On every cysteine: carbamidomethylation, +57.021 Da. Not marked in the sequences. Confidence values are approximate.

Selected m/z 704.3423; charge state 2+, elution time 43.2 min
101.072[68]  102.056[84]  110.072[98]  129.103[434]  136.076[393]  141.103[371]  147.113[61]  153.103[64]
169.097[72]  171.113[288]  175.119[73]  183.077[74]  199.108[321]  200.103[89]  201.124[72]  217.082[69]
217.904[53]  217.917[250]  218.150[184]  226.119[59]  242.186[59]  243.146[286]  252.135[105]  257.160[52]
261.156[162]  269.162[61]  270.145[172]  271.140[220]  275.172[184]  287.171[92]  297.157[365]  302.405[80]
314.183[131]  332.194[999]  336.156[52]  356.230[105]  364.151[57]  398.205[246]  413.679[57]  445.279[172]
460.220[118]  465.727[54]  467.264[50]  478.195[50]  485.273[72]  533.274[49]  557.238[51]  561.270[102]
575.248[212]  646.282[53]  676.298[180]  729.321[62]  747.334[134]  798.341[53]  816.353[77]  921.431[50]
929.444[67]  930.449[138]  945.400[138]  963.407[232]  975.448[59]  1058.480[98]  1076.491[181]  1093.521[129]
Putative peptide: TPAQYDASELK[GG]A (prob. 99%)
Modifications: a diglycine remnant of ubiquitin on K11; Explained intensity: 63%; Backbone bonds with an ion: 8 of 11
Marked peaks: 332.194 (y2); 136.076 (immonium Y); 141.103 (internal-PA-CO); 297.157 (internal-PAQ); 199.108 (b2); 171.113 (a2); 398.205 (b4); 963.407 (b9); 575.248 (internal-PAQYD); 1076.491 (b10); 676.298 (b6); 270.145 (b3); 445.279 (y3); 945.400 (b9-H2O); 747.334 (b7); 314.183 (y2-H2O); 460.220 (internal-PAQY); 252.135 (b3-H2O); 356.230 (internal-LK[GG]); 561.270 (b5); 1058.480 (b10-H2O); 200.103 (internal-AQ); 102.056 (immonium E); 816.353 (b8-H2O); 169.097 (internal-PA); 485.273 (internal-ELK[GG]); 217.082 (internal-SE); 101.072 (immonium Q); 729.321 (b7-H2O); 646.282 (internal-PAQYDA); 478.195 (internal-AQYD); 467.264 (internal-ELK[GG]-H2O); 533.274 (a5)

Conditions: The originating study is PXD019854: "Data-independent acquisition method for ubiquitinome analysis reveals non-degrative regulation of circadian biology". Derived from Homo sapiens. Sample conditions: strain: U2OS; material: cells; treatment: MG132 (proteasome inhibitor); dose: 10 µM; time: 4 h; medium: DMEM with 10% fetal bovine serum; extract: diGly (K-ε-GG) antibody enrichment; fraction: pool P1. The digest was prepared with trypsin. Instrument: Q Exactive, HCD.